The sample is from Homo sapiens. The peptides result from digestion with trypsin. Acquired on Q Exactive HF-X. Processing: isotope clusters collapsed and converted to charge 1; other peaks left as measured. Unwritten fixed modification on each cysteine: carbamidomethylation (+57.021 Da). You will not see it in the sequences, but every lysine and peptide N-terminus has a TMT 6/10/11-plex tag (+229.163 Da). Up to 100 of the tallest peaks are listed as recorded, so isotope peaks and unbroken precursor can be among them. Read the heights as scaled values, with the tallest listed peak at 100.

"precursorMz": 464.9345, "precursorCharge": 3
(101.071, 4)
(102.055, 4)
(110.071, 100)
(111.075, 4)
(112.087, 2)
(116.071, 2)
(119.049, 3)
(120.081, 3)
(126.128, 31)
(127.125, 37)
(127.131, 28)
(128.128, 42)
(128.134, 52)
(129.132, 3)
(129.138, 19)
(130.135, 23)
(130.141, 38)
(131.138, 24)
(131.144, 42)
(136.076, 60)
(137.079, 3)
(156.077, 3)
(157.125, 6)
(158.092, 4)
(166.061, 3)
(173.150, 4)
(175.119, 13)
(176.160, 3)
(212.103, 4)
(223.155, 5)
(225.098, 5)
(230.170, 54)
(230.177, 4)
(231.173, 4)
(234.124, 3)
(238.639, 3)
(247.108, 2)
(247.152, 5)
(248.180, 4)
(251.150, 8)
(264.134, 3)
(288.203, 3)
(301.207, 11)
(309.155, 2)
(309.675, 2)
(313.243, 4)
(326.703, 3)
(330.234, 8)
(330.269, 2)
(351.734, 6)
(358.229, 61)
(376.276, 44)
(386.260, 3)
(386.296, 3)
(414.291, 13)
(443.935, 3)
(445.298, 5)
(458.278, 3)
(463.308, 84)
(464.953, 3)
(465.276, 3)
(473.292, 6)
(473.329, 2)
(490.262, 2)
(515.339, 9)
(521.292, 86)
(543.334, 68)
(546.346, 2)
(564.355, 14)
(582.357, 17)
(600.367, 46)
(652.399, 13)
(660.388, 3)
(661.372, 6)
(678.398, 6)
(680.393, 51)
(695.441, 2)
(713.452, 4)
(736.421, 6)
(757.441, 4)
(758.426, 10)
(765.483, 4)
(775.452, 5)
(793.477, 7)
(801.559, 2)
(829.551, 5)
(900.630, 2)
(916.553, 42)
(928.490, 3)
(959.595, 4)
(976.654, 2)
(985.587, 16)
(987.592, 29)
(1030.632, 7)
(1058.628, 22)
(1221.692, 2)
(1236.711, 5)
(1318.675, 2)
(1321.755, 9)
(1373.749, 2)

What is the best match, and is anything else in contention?
QYPPNTSK
Reliability: 0.99

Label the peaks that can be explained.
101.071 Q immonium, 126.128 tag reporter, 127.125 tag reporter, 127.131 tag reporter, 128.128 tag reporter, 128.134 tag reporter, 129.132 tag reporter, 129.138 tag reporter, 130.135 tag reporter, 130.141 tag reporter, 131.138 tag reporter, 131.144 tag reporter, 136.076 Y immonium, 137.079 Y immonium M+1, 223.155 y2-H2O²⁺, 230.170 tag ion, 231.173 tag ion M+1, 309.155 int(PPN), 330.234 a1, 358.229 b1, 376.276 y1, 445.298 y2-H2O, 463.308 y2, 521.292 b2, 546.346 y3-H2O, 564.355 y3, 660.388 y4-H2O, 661.372 y4-NH3, 678.398 y4, 757.441 y5-H2O, 758.426 y5-NH3, 775.452 y5